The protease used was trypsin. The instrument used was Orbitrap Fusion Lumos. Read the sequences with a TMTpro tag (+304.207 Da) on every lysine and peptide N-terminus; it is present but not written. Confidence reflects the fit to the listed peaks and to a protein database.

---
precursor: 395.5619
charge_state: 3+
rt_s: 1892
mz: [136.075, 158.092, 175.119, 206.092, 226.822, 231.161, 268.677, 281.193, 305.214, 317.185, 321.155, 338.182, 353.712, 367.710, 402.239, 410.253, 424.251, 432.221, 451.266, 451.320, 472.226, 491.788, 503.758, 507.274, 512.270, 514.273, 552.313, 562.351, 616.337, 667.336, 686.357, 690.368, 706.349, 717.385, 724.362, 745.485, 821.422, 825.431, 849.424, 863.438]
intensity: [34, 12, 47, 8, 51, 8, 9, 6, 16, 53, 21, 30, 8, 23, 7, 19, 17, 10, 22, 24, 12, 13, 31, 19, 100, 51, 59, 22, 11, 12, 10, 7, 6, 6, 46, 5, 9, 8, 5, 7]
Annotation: y1 +R = 175.119, y2 +Y = 338.182, y3 +L = 451.266, y4 +T = 552.313, y5 +D = 667.336, y6 +G = 724.362, b1²⁺ +R = 231.161, b3²⁺ +GD = 317.185, b4²⁺ +T = 367.710, b5²⁺ +L = 424.251, y1-NH3 = 158.092, y2-NH3 = 321.155, y6-H2O = 706.349, b3-NH3 = 616.337, b4-NH3 = 717.385, imm Y = 136.075, intact tag = 305.214
Shortlist: {"RGDTLYR": "confident, 99%"}
Mods: only the fixed ones
Molecular formula: C45[13C]7H86N14[15N]2O15
Calculated mass: 1183.6634 Da
Precursor mass error: +0.4 ppm
Explained intensity: 49%
Precursor neutral mass: 1183.664 Da
Residues whose order the peaks leave open: none